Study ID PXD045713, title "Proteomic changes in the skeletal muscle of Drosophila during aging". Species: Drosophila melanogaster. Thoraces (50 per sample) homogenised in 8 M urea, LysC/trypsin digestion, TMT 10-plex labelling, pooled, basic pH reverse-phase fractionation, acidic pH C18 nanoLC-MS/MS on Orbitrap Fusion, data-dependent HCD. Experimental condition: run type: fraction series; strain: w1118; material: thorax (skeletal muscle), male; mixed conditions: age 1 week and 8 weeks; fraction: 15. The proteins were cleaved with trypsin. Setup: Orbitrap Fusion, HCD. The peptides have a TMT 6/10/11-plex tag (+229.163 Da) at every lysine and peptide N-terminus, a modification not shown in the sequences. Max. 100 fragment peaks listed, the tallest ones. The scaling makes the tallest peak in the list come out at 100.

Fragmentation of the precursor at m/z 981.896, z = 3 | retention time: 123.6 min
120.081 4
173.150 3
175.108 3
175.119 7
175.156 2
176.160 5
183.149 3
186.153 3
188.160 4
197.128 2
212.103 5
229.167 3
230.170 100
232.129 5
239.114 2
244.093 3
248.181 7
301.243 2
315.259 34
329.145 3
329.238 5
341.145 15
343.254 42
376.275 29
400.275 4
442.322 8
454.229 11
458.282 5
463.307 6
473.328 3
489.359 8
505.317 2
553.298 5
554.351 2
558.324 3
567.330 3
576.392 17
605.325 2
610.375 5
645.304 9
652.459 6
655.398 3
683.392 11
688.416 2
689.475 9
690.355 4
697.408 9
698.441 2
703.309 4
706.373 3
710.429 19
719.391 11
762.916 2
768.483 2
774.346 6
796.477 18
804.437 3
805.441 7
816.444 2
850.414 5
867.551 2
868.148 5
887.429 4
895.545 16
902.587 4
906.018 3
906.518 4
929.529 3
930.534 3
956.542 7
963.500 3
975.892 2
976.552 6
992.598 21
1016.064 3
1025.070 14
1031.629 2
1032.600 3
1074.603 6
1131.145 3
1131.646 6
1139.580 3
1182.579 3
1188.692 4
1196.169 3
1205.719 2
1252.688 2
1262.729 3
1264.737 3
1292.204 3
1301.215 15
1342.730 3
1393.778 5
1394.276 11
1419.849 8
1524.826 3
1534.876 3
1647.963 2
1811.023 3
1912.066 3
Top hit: LPNELVHTYLDTIGRPVVSFSK, confident, 99%
Mods: only the fixed ones | Elemental formula: C130[13C]8H221N31[15N]2O37 | Bond coverage: 19 of 21 | Precursor neutral mass: 2942.666 Da | Stretches of unproven order: T12-I13, G14-R15
Explained peaks: 120.081: Imm-F; 197.128: int(PV); 212.103: int(PN); 230.170: tag ion; 239.114: int(HT); 244.093: int(NE); 315.259: a1; 341.145: int(PNE); 343.254: b1; 376.275: y1; 454.229: int(PNEL); 463.307: y2; 553.298: int(PNELV); 554.351: b3; 558.324: b8-H2O++; 567.330: b8++; 610.375: y3; 655.398: a4; 683.392: b4; 690.355: int(PNELVH); 697.408: y4; 710.429: y11++; 762.916: b11++; 768.483: a5; 796.477: b5; 804.437: b12-H2O++; 867.551: a6; 895.545: b6; 906.018: y14++; 906.518: y14++ iso1; 956.542: y15++; 975.892: precursor-H2O+++; 976.552: b15++; 992.598: y7; 1016.064: b16-H2O++; 1025.070: b16++; 1032.600: b7; 1074.603: b17++; 1131.145: y18++; 1131.646: y18++ iso1; 1188.692: y9-NH3; 1205.719: y9; 1252.688: y20++; 1292.204: y21-H2O++; 1301.215: y21++; 1419.849: y11; 1524.826: b11; 1534.876: y12; 1647.963: y13; 1811.023: y14; 1912.066: y15